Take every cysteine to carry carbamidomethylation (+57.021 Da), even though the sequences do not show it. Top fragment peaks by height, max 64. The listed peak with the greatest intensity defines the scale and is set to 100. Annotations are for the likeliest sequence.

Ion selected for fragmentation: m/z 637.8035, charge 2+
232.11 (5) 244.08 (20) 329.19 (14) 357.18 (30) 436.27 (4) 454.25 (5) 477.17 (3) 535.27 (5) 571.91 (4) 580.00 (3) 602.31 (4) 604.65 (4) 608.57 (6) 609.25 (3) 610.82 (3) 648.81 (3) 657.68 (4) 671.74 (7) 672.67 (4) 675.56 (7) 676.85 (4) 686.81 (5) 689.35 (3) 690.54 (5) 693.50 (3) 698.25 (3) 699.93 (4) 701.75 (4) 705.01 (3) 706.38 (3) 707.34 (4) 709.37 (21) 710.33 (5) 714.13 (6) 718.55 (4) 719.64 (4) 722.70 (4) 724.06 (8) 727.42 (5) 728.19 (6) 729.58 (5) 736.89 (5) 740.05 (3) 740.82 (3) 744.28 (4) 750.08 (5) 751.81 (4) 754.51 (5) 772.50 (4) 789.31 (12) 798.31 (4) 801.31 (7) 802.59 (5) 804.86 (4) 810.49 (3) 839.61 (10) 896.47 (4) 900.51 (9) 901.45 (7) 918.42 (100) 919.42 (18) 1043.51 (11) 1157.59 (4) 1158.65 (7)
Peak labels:
mz,ion
232.11,y(2)
535.27,y(5)
918.42,y(9)
244.08,b(3)
357.18,b(4)
454.25,b(5)
896.47,b(10)
1043.51,b(11)
1157.59,b(12)
900.51,y(9)-H2O
329.19,a(4)
919.42,y(9) isotope
Candidates:
#1 DAGLPGDNVGFNV | 99%
Formula: C55H83N15O20
Theoretical neutral mass: 1273.5939 Da
Precursor mass error: -1.1 ppm
Intensity explained: 46%
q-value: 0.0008
Measured neutral mass: 1273.592 Da
Specificity: one end was not made by the enzyme

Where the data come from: Material from Schizosaccharomyces pombe OY26 was analysed. The sample: strain: oy26; material: whole cell lysate; extract: in-gel digest with AspN. Proteolytic enzyme: Asp-N. How were the spectra acquired? On LTQ Orbitrap Elite, using CID. Fragment masses are of low resolution, good to about 0.5 m/z.